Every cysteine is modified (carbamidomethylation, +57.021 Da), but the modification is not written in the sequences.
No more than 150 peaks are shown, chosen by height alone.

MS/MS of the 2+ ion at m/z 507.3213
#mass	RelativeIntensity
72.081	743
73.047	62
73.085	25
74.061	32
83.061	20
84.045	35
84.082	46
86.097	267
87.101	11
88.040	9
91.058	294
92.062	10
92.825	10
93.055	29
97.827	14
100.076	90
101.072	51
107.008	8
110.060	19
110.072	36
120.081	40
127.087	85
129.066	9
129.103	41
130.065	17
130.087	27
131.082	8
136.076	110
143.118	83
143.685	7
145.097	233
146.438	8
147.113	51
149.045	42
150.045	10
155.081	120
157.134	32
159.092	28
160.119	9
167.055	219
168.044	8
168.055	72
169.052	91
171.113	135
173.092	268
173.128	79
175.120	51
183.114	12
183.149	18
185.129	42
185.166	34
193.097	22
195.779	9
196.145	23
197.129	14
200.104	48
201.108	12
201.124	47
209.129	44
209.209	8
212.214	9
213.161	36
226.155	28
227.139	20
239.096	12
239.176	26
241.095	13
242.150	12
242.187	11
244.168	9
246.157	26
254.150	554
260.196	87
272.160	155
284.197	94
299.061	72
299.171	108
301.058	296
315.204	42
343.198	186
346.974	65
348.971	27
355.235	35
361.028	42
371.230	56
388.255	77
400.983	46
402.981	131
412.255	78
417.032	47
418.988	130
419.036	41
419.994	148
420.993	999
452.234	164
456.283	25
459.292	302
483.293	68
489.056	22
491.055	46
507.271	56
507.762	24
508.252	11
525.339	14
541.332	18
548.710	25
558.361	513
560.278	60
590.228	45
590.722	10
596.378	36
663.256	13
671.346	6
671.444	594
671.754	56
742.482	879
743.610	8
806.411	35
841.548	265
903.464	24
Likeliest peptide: ATVAIVAQLK [confident, 99%]
Molecular formula: C46H84N12O13; Error: -0.0 ppm; Observed mass: 1012.628 Da; Order not shown by the fragments: A1-T2
Fragment annotation: 742.48 y7, 72.08 immonium V, 671.44 y6, 254.15 b3-H2O, 558.36 y5, 459.29 y4, 173.09 b2, 86.10 immonium L/I, 841.55 y8, 145.10 a2, 343.20 b4, 272.16 b3, 171.11 internal-VA, 155.08 b2-H2O, 299.17 internal-VAQ, 284.20 internal-VAI, 260.20 y2, 143.12 internal-VA-CO, 173.13 internal-TV-CO, 412.26 internal-IVAQ, 388.26 y3, 371.23 y3-NH3, 147.11 y1, 101.07 immonium Q, 200.10 internal-AQ, 201.12 internal-TV, 84.08 immonium K-NH3, 185.13 internal-AI, 315.20 a4, 129.10 y1-H2O, 213.16 internal-IV, 84.05 immonium Q-NH3, 355.24 internal-AIVA, 185.17 internal-IV-CO, 74.06 immonium T, 157.13 internal-AI-CO, 130.09 y1-NH3, 456.28 b5, 73.09 immonium V M+1, 541.33 y5-NH3, 201.11 internal-AQ M+1, 242.15 internal-QL, 183.11 internal-TV-H2O, 242.19 y2-H2O, 87.10 immonium L/I M+1, 244.17 a3

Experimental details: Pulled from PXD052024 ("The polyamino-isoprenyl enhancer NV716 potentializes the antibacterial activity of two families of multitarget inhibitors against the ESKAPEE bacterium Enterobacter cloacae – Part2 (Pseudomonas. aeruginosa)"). The sample material stems from Pseudomonas aeruginosa BWHPSA046. Sample conditions: strain: PAO1; material: total cell lysate; extract: streptavidin enrichment of desthiobiotin-clicked proteins. The proteins had been digested by trypsin. The experiment used Q Exactive Plus as its mass spectrometer. Note that fragments of known charge are reported as if singly charged.